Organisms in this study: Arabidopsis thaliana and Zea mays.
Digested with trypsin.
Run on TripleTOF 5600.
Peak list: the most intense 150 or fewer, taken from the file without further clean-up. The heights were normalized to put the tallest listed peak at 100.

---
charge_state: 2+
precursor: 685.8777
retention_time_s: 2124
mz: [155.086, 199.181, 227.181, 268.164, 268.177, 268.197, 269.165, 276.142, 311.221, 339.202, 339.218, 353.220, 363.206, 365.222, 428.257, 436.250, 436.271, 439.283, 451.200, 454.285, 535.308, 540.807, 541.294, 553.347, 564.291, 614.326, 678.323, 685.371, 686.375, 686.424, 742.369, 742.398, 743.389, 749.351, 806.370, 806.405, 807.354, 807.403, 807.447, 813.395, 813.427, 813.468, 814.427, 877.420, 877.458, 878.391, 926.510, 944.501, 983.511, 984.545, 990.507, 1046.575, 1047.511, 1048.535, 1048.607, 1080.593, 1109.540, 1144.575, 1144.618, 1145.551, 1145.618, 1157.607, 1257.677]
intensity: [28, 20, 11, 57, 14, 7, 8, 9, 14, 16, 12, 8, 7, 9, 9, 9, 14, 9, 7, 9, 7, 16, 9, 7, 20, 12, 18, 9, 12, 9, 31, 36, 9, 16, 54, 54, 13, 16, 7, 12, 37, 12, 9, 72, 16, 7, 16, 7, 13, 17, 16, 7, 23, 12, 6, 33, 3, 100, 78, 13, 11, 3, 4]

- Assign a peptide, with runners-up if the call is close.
  IIPGLAGANIM[+15.9949]ER
Posterior probability: 99%
Not ruled out: none

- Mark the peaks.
  199.181: a2
227.181: b2
268.164: int(IPG)
269.165: int(IPG)+i
339.202: int(PGLA)
451.200: y3
564.291: y4
614.326: y5-CH4SO
678.323: y5
685.371: y6-CH4SO
749.351: y6
806.370: y7
807.447: b9
813.427: y8-CH4SO
814.427: y8-CH4SO+i
877.420: y8
926.510: y9-CH4SO
990.507: y9
1047.511: y10
1080.593: y11-CH4SO
1144.575: y11
1257.677: y12

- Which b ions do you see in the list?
  b2 and b9.

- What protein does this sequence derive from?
  Phosphoenolpyruvate carboxylase family protein (LOC100194050, C0P4Z5, Zea mays), residues 445 to 457 (shared; other genes: 3).